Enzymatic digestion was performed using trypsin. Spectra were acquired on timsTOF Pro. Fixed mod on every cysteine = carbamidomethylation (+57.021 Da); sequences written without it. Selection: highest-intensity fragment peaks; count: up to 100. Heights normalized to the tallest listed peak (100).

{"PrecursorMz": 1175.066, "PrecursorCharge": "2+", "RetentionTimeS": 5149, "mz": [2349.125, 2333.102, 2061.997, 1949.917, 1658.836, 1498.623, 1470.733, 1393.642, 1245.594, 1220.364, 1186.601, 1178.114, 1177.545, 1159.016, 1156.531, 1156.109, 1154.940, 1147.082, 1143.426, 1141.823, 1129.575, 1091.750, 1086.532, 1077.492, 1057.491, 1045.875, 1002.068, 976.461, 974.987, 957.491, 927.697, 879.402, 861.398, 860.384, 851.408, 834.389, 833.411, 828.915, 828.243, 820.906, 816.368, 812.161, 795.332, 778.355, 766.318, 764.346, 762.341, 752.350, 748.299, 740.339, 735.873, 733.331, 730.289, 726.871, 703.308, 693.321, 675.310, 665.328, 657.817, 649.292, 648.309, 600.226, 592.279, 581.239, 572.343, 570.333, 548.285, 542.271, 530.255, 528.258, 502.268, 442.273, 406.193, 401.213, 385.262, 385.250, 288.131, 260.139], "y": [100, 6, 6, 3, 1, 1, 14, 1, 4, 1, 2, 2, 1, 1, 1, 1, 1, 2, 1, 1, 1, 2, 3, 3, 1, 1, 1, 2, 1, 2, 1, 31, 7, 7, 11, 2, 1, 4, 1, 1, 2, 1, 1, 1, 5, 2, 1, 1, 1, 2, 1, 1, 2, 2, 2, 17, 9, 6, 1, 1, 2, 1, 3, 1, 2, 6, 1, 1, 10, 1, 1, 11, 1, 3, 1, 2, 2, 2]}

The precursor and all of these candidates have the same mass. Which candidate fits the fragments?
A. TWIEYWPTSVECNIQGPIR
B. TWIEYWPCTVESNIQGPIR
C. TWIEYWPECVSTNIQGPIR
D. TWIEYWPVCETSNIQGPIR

The answer is A.

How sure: almost certain
Peak assignments: [(260.14, "a2"), (288.13, "b2"), (385.25, "y3"), (401.21, "b3"), (406.19, "int(IEY)"), (442.27, "y4"), (530.26, "b4"), (570.33, "y5"), (665.33, "a5"), (675.31, "b5-H2O"), (693.32, "b5"), (726.87, "y13-H2O++"), (735.87, "y13++"), (828.92, "y14++"), (851.41, "a6"), (861.40, "b6-H2O"), (879.40, "b6"), (957.49, "y8"), (976.46, "b7"), (1077.49, "b8"), (1086.53, "y9"), (1245.59, "b10-H2O"), (1470.73, "y13"), (2062.00, "y17"), (2349.13, "precursor")]